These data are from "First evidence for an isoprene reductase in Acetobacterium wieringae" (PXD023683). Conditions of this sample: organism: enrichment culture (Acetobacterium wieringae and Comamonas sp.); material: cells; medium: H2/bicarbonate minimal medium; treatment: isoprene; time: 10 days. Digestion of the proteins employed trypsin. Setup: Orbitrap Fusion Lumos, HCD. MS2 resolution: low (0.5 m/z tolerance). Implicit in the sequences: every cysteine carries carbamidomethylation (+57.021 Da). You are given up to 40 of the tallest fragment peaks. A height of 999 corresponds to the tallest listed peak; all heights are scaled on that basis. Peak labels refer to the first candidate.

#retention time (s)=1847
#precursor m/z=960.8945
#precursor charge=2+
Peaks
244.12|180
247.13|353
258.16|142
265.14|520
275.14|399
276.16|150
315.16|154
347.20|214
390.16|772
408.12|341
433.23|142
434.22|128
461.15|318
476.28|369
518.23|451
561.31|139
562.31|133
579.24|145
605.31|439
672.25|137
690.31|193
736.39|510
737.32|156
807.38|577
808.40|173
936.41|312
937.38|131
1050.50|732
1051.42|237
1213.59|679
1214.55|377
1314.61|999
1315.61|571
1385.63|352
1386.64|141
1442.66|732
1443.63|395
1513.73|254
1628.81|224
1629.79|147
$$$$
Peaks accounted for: 258.16 = y_2-H2O | 265.14 = a_2 | 275.14 = b_2-H2O | 276.16 = y_2 | 347.20 = y_3 | 390.16 = b_3-H2O | 408.12 = b_3 | 461.15 = b_4-H2O | 476.28 = y_4 | 518.23 = b_5-H2O | 579.24 = a_6 | 605.31 = y_5 | 690.31 = b_7-H2O | 736.39 = y_6 | 737.32 = y_6 isotope | 807.38 = y_7 | 808.40 = y_7 isotope | 936.41 = y_8 | 937.38 = y_8 isotope | 1050.50 = y_9 | 1051.42 = y_9 isotope | 1213.59 = y_10 | 1214.55 = y_10 isotope | 1314.61 = y_11 | 1315.61 = y_11 isotope | 1385.63 = y_12 | 1386.64 = y_12 isotope | 1442.66 = y_13 | 1443.63 = y_13 isotope | 1513.73 = y_14 | 1628.81 = y_15 | 1629.79 = y_15 isotope
Leading candidate: EYDAGATYNEAMEEAEK
How sure: secure
Formula: C80H117N19O34S
Mass error: +0.7 ppm
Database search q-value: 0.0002
Measured neutral mass: 1919.774 Da
Order not shown by the fragments: E1-Y2, E16-K17